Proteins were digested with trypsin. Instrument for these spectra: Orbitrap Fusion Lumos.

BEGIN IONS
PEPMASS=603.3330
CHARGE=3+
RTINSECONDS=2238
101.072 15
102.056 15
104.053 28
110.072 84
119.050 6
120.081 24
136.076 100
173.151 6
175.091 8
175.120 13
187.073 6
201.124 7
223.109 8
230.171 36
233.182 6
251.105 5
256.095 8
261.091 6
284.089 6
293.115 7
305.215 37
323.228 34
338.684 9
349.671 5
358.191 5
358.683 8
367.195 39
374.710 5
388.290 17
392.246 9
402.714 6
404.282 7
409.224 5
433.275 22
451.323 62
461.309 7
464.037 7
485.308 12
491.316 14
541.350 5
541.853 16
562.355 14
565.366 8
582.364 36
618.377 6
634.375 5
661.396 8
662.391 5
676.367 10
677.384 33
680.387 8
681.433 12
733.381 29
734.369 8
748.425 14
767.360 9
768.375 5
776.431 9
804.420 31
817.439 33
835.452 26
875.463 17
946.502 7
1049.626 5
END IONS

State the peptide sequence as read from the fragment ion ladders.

The precursor m/z of 603.3330 at charge 3+ translates to a neutral mass of 1806.977 Da.

y series from the C-terminal end, starting value H2O + H+ (19.018):
y1 451.323: +432.305 = K(+304.21)
y2 582.364: +131.041 = M
y3 681.433: +99.069 = V
From: last y ion; to: whole peptide (MH+); difference: 1126.55 = a stretch of undetermined residues

b series | from N-terminus | start H+ (1.007):
b1 392.246: +391.239 = S with the terminal +304.21
b2 491.316: +99.070 = V
b3 562.355: +71.039 = A
b4 677.384: +115.029 = D
b5 748.425: +71.041 = A
b6 835.452: +87.027 = S

Given the precursor mass, the b ion at 835.452 and the y ion at 681.433 break bonds that are 292.11 apart: maybe E + Y; order not shown

Partial sequence: (tmtpro)-SVADAS(292.11 Da)VMK(tmtpro).

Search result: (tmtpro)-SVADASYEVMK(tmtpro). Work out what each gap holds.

292.11 Da is YE, whose residues add up to 292.106.
Its calculated mass is 1806.968 Da, and the precursor gives 1806.977.

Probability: 99%
Peak identities: 102.056 (imm(E)), 104.053 (imm(M)), 136.076 (imm(Y)), 305.215 (cleaved tag), 392.246 (b1), 451.323 (y1), 491.316 (b2), 562.355 (b3), 582.364 (y2), 677.384 (b4), 681.433 (y3), 748.425 (b5), 817.439 (b6-H2O), 835.452 (b6)